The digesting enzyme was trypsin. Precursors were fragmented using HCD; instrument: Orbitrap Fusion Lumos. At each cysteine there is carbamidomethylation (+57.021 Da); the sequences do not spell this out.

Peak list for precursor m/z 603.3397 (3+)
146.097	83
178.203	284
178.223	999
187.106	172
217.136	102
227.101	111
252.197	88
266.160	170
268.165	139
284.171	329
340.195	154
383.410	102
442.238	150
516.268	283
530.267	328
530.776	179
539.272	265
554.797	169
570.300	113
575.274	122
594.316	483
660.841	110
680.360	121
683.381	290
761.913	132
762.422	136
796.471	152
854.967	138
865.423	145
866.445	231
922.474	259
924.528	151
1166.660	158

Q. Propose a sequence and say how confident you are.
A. VSVENIK(+114.04)QLLQSAHK
Reliability: very high, 99%
Alternatives: nothing close

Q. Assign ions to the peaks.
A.
* 187.106 = b2
* 266.160 = y2-H2O
* 268.165 = b3-H2O
* 284.171 = y2
* 442.238 = y4
* 554.797 = b9-NH3 2+
* 570.300 = y5
* 683.381 = y6
* 761.913 = y12 2+
* 796.471 = y7
* 854.967 = y14 2+
* 924.528 = y8
* 1166.660 = y9

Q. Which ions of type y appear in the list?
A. y2, y4, y5, y6, y7, y8, y9, y12 and y14.

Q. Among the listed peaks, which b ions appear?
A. b2.